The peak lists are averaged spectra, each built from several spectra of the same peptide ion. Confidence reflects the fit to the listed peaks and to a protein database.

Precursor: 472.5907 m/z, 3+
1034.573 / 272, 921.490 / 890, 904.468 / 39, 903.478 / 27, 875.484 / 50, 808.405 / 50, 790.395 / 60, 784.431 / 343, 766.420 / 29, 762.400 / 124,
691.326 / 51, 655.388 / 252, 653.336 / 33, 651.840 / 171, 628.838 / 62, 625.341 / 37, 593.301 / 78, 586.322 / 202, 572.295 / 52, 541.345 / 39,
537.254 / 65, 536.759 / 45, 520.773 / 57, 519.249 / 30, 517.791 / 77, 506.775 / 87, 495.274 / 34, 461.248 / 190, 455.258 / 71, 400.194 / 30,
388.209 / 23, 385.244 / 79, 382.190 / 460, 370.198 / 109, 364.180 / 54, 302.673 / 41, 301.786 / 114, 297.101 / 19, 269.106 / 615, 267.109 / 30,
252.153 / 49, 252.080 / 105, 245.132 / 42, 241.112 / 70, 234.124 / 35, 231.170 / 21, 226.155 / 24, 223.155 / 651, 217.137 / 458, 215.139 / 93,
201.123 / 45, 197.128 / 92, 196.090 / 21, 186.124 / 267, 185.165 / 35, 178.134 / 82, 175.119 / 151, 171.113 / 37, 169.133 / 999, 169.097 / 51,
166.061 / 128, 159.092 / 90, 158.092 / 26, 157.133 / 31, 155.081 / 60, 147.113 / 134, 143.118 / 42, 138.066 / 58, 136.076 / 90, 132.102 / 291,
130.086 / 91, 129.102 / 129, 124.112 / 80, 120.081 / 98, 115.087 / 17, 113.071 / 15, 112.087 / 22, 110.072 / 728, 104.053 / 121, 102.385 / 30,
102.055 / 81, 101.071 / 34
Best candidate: LMHIHENRPGVL, very strong, 99%
Elemental formula: C62H102N20O16S; Calculated monoisotopic mass: 1414.7503 Da; Matched intensity: 55%; From protein: D-3-phosphoglycerate dehydrogenase (serA, P0A9T0)
Labelled peaks: y8 = 921.49; Imm-H = 110.07; MH internal = 269.11; b3 = 382.19; a2 = 217.14; y7 = 784.43; y1 = 132.10; y9 = 1034.57; y6 = 655.39; y10^2 = 586.32; y8^2 = 461.25; y11^2 = 651.84; Imm-M = 104.05; Imm-E = 102.06; y4 = 385.24; b10^2 = 593.30; y9^2 = 517.79; MH-CO internal = 241.11; HENR internal = 537.25; PG internal = 155.08; b3-H2O = 364.18; b2 = 245.13; y5 = 541.35; y8-NH3 = 904.47; b4 = 495.27; MHIH internal = 519.25; ENR internal = 400.19; HE internal = 267.11; y7-H2O = 766.42; y8-H2O = 903.48; HIH internal = 388.21; Imm-R-NH3 = 112.09; y2 = 231.17

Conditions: Organism of origin: Escherichia coli. Method used for fragmentation: HCD.